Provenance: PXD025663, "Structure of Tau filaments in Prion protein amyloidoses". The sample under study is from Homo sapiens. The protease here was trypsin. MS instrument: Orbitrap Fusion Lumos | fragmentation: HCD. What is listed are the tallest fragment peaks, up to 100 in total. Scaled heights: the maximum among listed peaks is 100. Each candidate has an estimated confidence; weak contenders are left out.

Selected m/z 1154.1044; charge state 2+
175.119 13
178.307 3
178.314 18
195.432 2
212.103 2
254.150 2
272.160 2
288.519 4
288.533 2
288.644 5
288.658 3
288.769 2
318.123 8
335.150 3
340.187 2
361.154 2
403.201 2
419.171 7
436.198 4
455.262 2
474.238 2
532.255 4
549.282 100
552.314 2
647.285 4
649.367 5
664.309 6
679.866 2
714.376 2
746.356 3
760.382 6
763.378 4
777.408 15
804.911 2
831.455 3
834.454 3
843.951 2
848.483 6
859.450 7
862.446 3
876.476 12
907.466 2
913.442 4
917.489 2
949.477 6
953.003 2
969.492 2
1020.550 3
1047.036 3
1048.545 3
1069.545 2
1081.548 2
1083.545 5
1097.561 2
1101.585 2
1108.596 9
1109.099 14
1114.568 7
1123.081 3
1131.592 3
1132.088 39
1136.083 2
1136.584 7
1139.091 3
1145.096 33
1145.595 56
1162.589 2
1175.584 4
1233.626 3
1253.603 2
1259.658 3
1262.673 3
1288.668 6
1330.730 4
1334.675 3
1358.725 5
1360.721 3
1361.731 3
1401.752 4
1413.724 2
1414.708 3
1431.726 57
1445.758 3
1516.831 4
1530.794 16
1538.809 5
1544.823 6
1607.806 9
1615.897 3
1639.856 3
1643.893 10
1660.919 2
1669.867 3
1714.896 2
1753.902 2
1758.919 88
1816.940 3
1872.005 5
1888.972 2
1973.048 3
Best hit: LTGMAFRVPTANVSVVDLTC[Carbamidomethyl]R
Confidence: very strong, 99%
Modified residues: carbamidomethylation on C20
Monoisotopic mass: 2306.1875 Da
Precursor error: +2.9 ppm
Intensity explained: 72%
Order taken from the database: none
Assigned peaks:
y1: 175.12
y2: 335.15
y3: 436.20
y4: 549.28
y5: 664.31
y6: 763.38
y7: 862.45
y8: 949.48
y9: 1048.55
y10: 1162.59
y11: 1233.63
y12: 1334.68
y13: 1431.73
y14: 1530.79
y15++: 843.95
y16++: 917.49
y17++: 953.00
y19++: 1047.04
y20++: 1097.56
b3: 272.16
b4: 403.20
b5: 474.24
b7: 777.41
b8: 876.48
b12: 1259.66
b13: 1358.73
b13++: 679.87
b14: 1445.76
b15: 1544.82
b16: 1643.89
b17: 1758.92
b18: 1872.01
b19: 1973.05
y2-NH3: 318.12
y3-NH3: 419.17
y4-NH3: 532.26
y5-NH3: 647.29
y6-NH3: 746.36
y13-H2O: 1413.72
y13-NH3: 1414.71
y15-NH3: 1669.87
y16-NH3: 1816.94
b3-H2O: 254.15
b7-NH3: 760.38
b8-NH3: 859.45
b14-H2O++: 714.38
a8: 848.48
a13: 1330.73
a15: 1516.83
a16: 1615.90
parent-H2O++: 1145.10
internal-TGMA: 361.15
parent-H2O++ iso1: 1145.60